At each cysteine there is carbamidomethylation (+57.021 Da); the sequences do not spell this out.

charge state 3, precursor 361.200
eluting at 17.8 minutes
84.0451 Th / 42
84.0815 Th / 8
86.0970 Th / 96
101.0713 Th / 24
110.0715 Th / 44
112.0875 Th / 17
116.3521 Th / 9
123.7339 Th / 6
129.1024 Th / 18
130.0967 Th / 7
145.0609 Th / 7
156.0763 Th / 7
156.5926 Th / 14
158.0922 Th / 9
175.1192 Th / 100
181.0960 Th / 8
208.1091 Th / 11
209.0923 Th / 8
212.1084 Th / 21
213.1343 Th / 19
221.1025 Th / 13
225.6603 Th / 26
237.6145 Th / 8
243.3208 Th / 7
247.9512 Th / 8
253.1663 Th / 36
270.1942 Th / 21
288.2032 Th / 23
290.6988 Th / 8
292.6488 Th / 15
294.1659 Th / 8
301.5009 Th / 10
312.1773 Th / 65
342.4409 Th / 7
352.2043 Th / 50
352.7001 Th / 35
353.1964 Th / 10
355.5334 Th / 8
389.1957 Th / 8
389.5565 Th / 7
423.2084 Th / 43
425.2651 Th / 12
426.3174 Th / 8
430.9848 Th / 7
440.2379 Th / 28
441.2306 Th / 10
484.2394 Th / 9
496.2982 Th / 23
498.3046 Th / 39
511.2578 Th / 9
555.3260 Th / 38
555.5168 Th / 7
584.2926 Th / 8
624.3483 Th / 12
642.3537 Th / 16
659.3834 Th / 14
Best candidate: IRLDGSQHR
Assignment confidence: 99%
Molecular formula: C44H76N18O14
Calculated mass: 1080.5788 Da
Bond coverage: 6 of 8
Protein: Phosphoribosylamine--glycine ligase (purD, A0ABY6IAW5)
Species: Streptomyces peucetius
Stretches of unproven order: I1-R2, L3-D4
Annotation: y1+ = 175.1192, immonium L/I = 86.0970, y2+ = 312.1773, immonium H = 110.0715, y3-NH3+ = 423.2084, immonium Q-NH3 = 84.0451, b4+ = 498.3046, b5+ = 555.3260, b2-NH3+ = 253.1663, y3+ = 440.2379, immonium Q = 101.0713, y3-NH3++ = 212.1084, b2+ = 270.1942, immonium R-NH3 = 112.0875, b6+ = 642.3537, y5++ = 292.6488, y2++ = 156.5926, b6-H2O+ = 624.3483, y1-NH3+ = 158.0922, y5+ = 584.2926, y2-H2O+ = 294.1659, int. GS = 145.0609

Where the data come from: Sample from Streptomyces peucetius subsp. caesius. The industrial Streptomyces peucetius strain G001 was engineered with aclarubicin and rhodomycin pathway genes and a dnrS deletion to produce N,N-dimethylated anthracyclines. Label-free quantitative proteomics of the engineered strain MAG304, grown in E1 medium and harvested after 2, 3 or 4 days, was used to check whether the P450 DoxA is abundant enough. Protease used: trypsin. The spectra come from Q Exactive HF, and fragmentation was by HCD.